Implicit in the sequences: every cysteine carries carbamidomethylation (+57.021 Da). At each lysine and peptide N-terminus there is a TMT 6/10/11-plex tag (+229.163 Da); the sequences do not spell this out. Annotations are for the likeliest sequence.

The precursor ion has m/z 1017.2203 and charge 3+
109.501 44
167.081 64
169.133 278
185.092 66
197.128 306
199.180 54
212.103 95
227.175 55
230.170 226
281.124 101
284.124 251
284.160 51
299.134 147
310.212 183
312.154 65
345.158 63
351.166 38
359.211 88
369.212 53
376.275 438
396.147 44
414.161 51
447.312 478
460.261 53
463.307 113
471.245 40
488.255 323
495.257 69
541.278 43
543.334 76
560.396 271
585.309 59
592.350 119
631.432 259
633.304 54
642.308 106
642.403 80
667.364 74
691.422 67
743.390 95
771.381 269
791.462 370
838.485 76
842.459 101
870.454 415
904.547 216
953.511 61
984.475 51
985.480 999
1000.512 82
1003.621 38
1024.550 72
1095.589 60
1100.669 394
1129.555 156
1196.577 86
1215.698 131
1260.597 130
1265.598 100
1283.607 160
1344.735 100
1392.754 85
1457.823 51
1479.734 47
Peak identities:
376.275 → y1 +K
447.312 → y2 +A
560.396 → y3 +L
631.432 → y4 +A
791.462 → y5 +C
904.547 → y6 +L
1003.621 → y7 +V
1100.669 → y8 +P
1215.698 → y9 +D
1344.735 → y10 +E
1457.823 → y11 +L
359.211 → b1 +E
488.255 → b2 +E
585.309 → b3 +P
771.381 → b4 +W
870.454 → b5 +V
985.480 → b6 +D
1196.577 → b8 +PN
1283.607 → b9 +S
1479.734 → b11 +PV
1265.598 → b9-18
460.261 → a2
743.390 → a4
842.459 → a5
167.081 → int. SP-18
169.133 → int. PV-28
185.092 → int. SP
197.128 → int. PV
199.180 → int. LL-28
212.103 → int. PN
227.175 → int. LL
281.124 → int. PNS-18
284.160 → int. SPV
299.134 → int. PNS
310.212 → int. PVL
312.154 → int. VDP
345.158 → int. LCA
414.161 → int. DPNS
471.245 → int. LLED
495.257 → int. PNSPV
541.278 → int. PVLCA
667.364 → int. PVLLED
230.170 → whole tag
Proposed peptides:
1. EEPWVDPNSPVLLEDPVLCALAK (prob. 0.99)
PTMs: only the fixed ones
Molecular formula: C133[13C]8H223N29[15N]2O41S
Intensity explained: 81%
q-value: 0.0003
Observed mass: 3048.639 Da
Order taken from the database: P7-N8, P10-V11

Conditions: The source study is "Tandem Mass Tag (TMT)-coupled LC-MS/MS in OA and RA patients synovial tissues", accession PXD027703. Organism(s): Homo sapiens. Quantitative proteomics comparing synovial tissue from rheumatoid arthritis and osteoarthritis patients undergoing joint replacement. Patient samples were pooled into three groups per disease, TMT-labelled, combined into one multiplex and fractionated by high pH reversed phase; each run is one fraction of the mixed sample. The sample: run type: fraction series; material: synovial tissue; mixed groups: rheumatoid arthritis pools and osteoarthritis pools; extract: high pH reversed-phase peptide fraction. The peptides result from digestion with trypsin. Instrument and fragmentation method: Q Exactive, HCD.